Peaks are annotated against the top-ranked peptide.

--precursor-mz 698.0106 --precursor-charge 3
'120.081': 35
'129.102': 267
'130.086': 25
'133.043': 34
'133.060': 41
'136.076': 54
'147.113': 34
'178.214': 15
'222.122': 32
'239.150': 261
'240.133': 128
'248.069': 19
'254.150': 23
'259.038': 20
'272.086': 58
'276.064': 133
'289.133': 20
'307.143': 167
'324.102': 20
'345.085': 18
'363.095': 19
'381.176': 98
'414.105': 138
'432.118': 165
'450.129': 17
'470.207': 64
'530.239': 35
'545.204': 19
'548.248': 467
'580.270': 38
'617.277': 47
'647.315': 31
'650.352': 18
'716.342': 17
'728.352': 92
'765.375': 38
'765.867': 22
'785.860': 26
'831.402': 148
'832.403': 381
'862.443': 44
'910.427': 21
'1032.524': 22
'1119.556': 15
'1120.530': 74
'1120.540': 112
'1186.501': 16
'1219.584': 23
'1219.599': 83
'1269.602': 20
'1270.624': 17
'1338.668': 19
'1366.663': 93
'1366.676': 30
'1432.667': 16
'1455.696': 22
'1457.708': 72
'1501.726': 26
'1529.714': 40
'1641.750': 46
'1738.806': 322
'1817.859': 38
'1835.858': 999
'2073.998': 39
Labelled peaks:
147.113  y1 +K
307.143  y2 +C(cam)
470.207  y3 +Y
617.277  y4 +F
716.342  y5 +V
1186.501  y9
1455.696  y11 +LR
728.352  y11++
785.860  y12++ +D
1641.750  y13 +A
1738.806  y14 +P
580.270  y14+++
1835.858  y15 +P
129.102  y1-H2O
130.086  y1-NH3
289.133  y2-H2O
1817.859  y15-H2O
239.150  b2-H2O
240.133  b2-NH3
120.081  b2-H2O++
324.102  int YC(cam)
381.176  int PPAD
133.043  imm. C(cam)
136.076  imm. Y
Top hit: QKPPADLRPDEEVFYC(cam)K (confidence 99%)
PTMs: carbamidomethylation on C16 | Molecular formula: C93H142N24O29S | Monoisotopic mass: 2091.0095 Da | Share of listed intensity explained: 52% | Bond coverage: 11 of 16 | Precursor neutral mass: 2091.010 Da | Order taken from the database: Q1-K2, L7-R8, P9-E12

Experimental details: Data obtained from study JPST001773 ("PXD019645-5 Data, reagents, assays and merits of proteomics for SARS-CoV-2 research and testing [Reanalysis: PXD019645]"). Digestion of the proteins employed trypsin. The instrument in this experiment was Orbitrap Fusion Lumos.